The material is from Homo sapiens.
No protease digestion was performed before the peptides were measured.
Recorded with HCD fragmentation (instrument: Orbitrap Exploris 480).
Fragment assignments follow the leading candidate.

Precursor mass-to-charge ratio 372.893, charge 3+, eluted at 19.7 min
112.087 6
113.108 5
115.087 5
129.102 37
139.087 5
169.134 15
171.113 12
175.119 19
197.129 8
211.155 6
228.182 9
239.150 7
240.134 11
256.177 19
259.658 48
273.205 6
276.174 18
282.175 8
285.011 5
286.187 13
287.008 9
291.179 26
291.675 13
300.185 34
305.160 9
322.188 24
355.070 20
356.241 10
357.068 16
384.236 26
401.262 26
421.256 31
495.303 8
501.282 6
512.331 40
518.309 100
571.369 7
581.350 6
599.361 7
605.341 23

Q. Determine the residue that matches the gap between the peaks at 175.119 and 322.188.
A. Subtraction gives 147.069, which matches the residue mass of phenylalanine (F) (147.068).

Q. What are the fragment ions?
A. y1 +R = 175.119, y2 +F = 322.188, y3 +V = 421.256, y4 +P = 518.309, y4++ = 259.658, y5 +S = 605.341, b2 +RV = 256.177, b3 +Q = 384.236, b4 +K = 512.331, b5 +S = 599.361, b5++ = 300.185, y2-NH3 = 305.160, y4-NH3 = 501.282, b2-NH3 = 239.150, b4-NH3 = 495.303, b5-H2O = 581.350, b5-H2O++ = 291.179, b5-NH3++ = 291.675, a2 = 228.182, a3 = 356.241, a5 = 571.369, int PV-CO = 169.134, int PV = 197.129, immonium R-NH3 = 112.087

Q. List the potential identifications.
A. RVQKSPVFR, 0.99

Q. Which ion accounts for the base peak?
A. Assignment for m/z 518.309: y4, i.e. the last 4 residues (PVFR), charge 1+.